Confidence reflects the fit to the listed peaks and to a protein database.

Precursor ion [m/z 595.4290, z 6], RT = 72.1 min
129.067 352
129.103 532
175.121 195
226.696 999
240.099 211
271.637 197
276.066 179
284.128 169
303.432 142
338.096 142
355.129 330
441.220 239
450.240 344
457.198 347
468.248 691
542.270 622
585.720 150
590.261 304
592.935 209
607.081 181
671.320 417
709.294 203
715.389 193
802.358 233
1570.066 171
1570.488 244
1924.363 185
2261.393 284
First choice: QQDMISHDELMVHEETVKNDEEQMETHER
Probability: 60%
Lower-ranked matches: none close
Interpreted peaks: 175.12 is y1+ | 240.10 is b2-NH3+ | 271.64 is y4++ | 355.13 is b3-NH3+ | 441.22 is y3+ | 457.20 is y7-NH3++ | 542.27 is y4+ | 590.26 is b10-H2O++ | 671.32 is y5+ | 709.29 is y11++ | 802.36 is y6+

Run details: The sample was taken from Homo sapiens. Conditions of this sample: strain: HEK293T; material: nuclear extract; extract: pull-down with biotinylated G4-containing core promoter DNA; treatment: vehicle (DMSO). The proteins had been digested by trypsin. MS/MS on Orbitrap Exploris 480, fragmentation by HCD.